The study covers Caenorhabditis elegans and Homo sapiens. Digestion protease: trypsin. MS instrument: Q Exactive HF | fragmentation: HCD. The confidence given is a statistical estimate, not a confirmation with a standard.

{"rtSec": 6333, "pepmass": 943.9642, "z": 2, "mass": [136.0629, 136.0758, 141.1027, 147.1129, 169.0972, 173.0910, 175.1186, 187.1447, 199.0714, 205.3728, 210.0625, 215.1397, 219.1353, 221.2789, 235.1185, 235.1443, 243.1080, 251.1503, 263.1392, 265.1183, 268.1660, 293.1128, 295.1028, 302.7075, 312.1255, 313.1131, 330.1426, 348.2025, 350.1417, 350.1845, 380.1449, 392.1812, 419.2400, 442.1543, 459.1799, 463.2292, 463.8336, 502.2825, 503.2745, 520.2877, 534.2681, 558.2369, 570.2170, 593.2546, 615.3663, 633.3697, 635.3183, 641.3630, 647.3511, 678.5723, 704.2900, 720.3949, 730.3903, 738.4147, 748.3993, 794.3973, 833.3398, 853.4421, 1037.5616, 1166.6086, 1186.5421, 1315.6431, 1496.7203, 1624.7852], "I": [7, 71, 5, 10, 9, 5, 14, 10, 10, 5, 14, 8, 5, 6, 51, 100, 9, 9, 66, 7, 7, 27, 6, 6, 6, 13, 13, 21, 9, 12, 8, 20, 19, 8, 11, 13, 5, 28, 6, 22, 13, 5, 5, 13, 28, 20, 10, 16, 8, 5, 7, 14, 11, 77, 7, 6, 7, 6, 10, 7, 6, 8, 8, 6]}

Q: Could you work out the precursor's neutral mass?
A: 1885.914 Da, the result of (m/z minus 1.00728) times 2.

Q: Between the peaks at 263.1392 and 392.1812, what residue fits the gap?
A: A gap of 129.0420 fits glutamate (E), residue mass 129.0426.

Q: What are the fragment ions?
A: 136.0758 -> immonium Y, 173.0910 -> int. AT, 187.1447 -> int. TI-CO, 215.1397 -> int. TI, 219.1353 -> y2, 235.1185 -> int. PH, 235.1443 -> a2, 243.1080 -> int. NQ, 251.1503 -> int. HL, 263.1392 -> b2, 265.1183 -> int. YE-CO, 293.1128 -> int. YE, 330.1426 -> int. SNQ, 348.2025 -> int. PHL, 380.1449 -> int. YES, 392.1812 -> b3, 419.2400 -> int. PHLA, 463.2292 -> int. IDPH, 520.2877 -> int. PHLAT, 593.2546 -> b5, 633.3697 -> int. PHLATI, 641.3630 -> y6, 704.2900 -> b6-NH3, 738.4147 -> y7, 833.3398 -> b7-NH3, 853.4421 -> y8, 1037.5616 -> y10, 1166.6086 -> y11, 1624.7852 -> y15

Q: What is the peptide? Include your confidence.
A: VYESNQEAIDPHLATIS 0.99

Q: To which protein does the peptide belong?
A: Reticulon-like protein (ret-1, G5EDI2, Caenorhabditis elegans), residues 3257 to 3273.

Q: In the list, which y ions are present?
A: y2, y6, y7, y8, y10, y11 and y15.

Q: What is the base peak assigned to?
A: m/z 235.1443 is a2: the first 2 residues (VY), charge 1+, minus CO.

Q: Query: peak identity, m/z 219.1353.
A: The peak at m/z 219.1353 is assigned to y2, which represents the last 2 residues (IS), charge 1+.